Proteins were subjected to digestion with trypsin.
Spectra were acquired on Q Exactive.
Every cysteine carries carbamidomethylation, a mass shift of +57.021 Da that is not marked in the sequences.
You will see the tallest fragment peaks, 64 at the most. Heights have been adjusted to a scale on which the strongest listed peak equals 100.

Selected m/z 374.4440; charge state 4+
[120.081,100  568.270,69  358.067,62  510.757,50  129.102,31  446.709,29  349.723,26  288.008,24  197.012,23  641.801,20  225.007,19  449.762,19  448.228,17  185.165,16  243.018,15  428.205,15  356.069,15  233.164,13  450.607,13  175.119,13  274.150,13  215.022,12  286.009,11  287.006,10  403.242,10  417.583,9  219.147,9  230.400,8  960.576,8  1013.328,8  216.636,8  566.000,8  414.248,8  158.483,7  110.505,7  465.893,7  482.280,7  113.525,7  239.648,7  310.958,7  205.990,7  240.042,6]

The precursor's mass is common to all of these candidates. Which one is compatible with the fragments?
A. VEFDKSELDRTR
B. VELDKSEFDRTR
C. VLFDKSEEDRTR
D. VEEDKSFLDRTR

C
The number of matched b and y ions is 4 for A, 4 for B, 9 for C and 4 for D.

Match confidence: 99%
Fragment ions:
120.08  imm F
175.12  y1
185.17  a2
216.64  y3^2
274.15  y4^2
428.21  y10^3
446.71  y7^2
465.89  y11^3
510.76  y8^2
568.27  y9^2
641.80  y10^2